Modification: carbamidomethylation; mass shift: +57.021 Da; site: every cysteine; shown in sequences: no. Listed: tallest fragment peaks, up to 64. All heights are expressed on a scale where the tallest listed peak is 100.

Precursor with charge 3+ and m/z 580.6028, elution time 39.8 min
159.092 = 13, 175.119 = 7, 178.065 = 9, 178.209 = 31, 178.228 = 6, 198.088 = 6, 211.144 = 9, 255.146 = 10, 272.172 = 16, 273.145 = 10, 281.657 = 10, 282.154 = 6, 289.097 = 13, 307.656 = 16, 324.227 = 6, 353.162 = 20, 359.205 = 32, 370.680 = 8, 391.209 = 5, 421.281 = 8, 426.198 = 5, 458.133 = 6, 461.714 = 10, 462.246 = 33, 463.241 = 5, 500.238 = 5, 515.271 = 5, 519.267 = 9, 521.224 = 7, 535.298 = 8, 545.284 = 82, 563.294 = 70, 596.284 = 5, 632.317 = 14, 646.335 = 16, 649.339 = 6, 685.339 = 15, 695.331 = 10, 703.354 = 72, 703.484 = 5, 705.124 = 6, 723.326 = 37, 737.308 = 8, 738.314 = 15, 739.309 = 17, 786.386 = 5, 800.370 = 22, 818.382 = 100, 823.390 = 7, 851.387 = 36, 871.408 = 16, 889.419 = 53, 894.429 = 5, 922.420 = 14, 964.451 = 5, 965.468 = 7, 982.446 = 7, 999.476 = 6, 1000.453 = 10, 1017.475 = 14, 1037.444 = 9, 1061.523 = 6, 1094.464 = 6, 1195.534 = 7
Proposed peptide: RFSATCQADGTWSPR
Confidence in the match: almost certain
Calculated mass: 1738.7846 Da
Mass error: +1.2 ppm
Explained intensity: 76%
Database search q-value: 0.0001
Neutral mass: 1738.787 Da
Marked peaks: {"159.092": "imm. W", "175.119": "y1", "255.146": "y2-17", "272.172": "y2", "273.145": "y4^2+", "282.154": "b5^2+", "289.097": "int. CQ", "353.162": "b6-18^2+", "359.205": "y3", "391.209": "b3", "426.198": "b7^2+", "461.714": "b8^2+", "462.246": "b4", "500.238": "y9-18^2+", "535.298": "a5", "545.284": "y4", "563.294": "b5", "646.335": "y5", "685.339": "y6-18", "695.331": "a6", "703.354": "y6", "723.326": "b6", "800.370": "y7-18", "818.382": "y7", "823.390": "a7", "851.387": "b7", "871.408": "y8-18", "889.419": "y8", "894.429": "a8", "922.420": "b8", "999.476": "y9-18", "1000.453": "y9-17", "1017.475": "y9", "1037.444": "b9", "1094.464": "b10"}

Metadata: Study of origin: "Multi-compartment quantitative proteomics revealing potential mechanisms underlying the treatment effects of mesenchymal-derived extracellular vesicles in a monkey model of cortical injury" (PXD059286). Source species: Macaca mulatta. Digestion: trypsin. The spectra come from Orbitrap Fusion Lumos, and fragmentation was by HCD.